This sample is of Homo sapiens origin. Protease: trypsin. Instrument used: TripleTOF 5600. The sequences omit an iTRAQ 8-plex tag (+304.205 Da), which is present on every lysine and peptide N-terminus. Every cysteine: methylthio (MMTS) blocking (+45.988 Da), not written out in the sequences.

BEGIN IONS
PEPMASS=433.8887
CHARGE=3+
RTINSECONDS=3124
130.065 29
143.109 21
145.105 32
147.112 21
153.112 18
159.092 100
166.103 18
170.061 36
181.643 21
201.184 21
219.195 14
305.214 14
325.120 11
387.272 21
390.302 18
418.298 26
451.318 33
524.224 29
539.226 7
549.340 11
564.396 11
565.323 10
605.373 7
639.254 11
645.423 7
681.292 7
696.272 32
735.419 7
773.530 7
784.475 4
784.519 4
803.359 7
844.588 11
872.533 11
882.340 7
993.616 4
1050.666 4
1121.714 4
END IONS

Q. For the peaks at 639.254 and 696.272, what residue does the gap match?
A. The distance between the peaks is 57.018, which fits the residue mass of glycine (G), 57.021.

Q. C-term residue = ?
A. R, arginine.

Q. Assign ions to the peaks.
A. {"159.092": "W immonium", "305.214": "whole tag", "390.302": "a1", "418.298": "b1", "524.224": "y4", "639.254": "y5", "696.272": "y6"}

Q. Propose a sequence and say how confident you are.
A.
* IWGDCTVR, 95%

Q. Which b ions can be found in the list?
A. b1.

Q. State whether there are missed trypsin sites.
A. Zero.